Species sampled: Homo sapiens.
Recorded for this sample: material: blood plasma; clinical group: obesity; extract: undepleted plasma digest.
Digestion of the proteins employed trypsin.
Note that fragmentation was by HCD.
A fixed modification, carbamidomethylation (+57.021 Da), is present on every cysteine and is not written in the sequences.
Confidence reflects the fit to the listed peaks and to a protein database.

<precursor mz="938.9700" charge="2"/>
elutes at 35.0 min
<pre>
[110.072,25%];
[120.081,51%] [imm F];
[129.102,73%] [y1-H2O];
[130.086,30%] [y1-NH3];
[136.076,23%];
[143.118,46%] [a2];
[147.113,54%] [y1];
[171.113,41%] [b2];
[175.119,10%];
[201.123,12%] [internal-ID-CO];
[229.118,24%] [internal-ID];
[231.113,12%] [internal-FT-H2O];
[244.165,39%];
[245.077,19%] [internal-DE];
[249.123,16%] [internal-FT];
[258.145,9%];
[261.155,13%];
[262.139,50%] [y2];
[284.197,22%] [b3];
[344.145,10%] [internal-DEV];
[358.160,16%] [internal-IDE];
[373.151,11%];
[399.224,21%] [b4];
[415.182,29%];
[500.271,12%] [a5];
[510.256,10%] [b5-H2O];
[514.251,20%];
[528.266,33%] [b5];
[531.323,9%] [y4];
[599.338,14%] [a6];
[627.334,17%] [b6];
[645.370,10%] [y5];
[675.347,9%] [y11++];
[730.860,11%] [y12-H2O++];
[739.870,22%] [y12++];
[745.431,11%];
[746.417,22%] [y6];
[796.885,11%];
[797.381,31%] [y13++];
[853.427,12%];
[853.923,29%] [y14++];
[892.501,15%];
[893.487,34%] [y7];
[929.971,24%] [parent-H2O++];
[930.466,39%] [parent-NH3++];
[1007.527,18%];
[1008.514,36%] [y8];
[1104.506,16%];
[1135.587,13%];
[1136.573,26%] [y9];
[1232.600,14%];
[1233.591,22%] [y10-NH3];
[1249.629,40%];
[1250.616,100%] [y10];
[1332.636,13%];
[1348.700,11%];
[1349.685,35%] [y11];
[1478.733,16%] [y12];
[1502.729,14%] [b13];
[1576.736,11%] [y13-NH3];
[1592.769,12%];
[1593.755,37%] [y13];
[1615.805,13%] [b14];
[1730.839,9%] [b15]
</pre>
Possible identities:
#1 GLIDEVNQDFTNRIN[+0.9840]K | 98%
Protein match: Fibrinogen alpha chain (FGA, P02671); Species: Homo sapiens; Neutral mass: 1875.925 Da; Order not shown by the fragments: G1-L2